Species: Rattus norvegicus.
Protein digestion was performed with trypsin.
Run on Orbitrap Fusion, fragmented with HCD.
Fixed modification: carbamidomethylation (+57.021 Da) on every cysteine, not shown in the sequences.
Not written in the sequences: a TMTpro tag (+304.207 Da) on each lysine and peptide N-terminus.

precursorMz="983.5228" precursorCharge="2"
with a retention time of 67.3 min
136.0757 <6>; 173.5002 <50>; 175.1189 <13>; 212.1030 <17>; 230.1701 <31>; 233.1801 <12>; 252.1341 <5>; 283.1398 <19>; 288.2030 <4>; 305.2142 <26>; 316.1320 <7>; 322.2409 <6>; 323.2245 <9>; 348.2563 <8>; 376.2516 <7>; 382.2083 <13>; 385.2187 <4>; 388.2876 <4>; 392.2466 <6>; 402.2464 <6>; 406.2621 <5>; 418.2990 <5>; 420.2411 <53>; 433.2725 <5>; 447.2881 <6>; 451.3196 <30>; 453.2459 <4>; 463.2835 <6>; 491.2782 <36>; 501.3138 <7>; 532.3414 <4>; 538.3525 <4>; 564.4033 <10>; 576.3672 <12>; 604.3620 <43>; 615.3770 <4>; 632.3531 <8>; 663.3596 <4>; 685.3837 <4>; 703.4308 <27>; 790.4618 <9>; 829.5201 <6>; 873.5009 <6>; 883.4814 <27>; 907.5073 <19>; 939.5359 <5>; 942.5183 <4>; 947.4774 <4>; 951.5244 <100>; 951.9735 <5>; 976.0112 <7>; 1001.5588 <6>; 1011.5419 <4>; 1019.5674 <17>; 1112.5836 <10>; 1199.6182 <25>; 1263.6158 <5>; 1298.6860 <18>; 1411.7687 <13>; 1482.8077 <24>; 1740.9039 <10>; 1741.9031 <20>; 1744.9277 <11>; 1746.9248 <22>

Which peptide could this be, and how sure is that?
{"DAIVSTQPAM[+15.9949]MVNLR": 0.90, "DAIVSTQPAMM[+15.9949]VNLR": 0.05}
Same sequence; the site is what is uncertain.

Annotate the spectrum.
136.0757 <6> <?>; 173.5002 <50> <?>; 175.1189 <13> <y1>; 212.1030 <17> <?>; 230.1701 <31> <?>; 233.1801 <12> <?>; 252.1341 <5> <?>; 283.1398 <19> <?>; 288.2030 <4> <y2>; 305.2142 <26> <whole tag>; 316.1320 <7> <PAM[+15.9949] internal>; 322.2409 <6> <?>; 323.2245 <9> <?>; 348.2563 <8> <?>; 376.2516 <7> <?>; 382.2083 <13> <?>; 385.2187 <4> <y3-NH3>; 388.2876 <4> <?>; 392.2466 <6> <a1>; 402.2464 <6> <y3>; 406.2621 <5> <?>; 418.2990 <5> <?>; 420.2411 <53> <b1>; 433.2725 <5> <?>; 447.2881 <6> <?>; 451.3196 <30> <?>; 453.2459 <4> <?>; 463.2835 <6> <a2>; 491.2782 <36> <b2>; 501.3138 <7> <y4>; 532.3414 <4> <?>; 538.3525 <4> <?>; 564.4033 <10> <?>; 576.3672 <12> <a3>; 604.3620 <43> <b3>; 615.3770 <4> <?>; 632.3531 <8> <y5>; 663.3596 <4> <?>; 685.3837 <4> <?>; 703.4308 <27> <b4>; 790.4618 <9> <b5>; 829.5201 <6> <?>; 873.5009 <6> <b6-H2O>; 883.4814 <27> <y8-CH4SO>; 907.5073 <19> <?>; 939.5359 <5> <?>; 942.5183 <4> <?>; 947.4774 <4> <y8>; 951.5244 <100> <precursor-CH4SO++>; 951.9735 <5> <?>; 976.0112 <7> <?>; 1001.5588 <6> <b7-H2O>; 1011.5419 <4> <y9-CH4SO>; 1019.5674 <17> <b7>; 1112.5836 <10> <y10-CH4SO>; 1199.6182 <25> <y11-CH4SO>; 1263.6158 <5> <y11>; 1298.6860 <18> <y12-CH4SO>; 1411.7687 <13> <y13-CH4SO>; 1482.8077 <24> <y14-CH4SO>; 1740.9039 <10> <?>; 1741.9031 <20> <?>; 1744.9277 <11> <?>; 1746.9248 <22> <?>

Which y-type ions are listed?
y1, y2, y3, y4, y5, y8 and y11.

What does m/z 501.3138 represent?
What appears at m/z 501.3138 is y4, namely the last 4 residues (VNLR), charge 1+.

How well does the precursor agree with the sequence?
The calculated value is m/z 983.5247, and the resulting error is -1.9 ppm.

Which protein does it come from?
C2CD2-like (C2cd2l, F7EUW3), residues 244 to 258.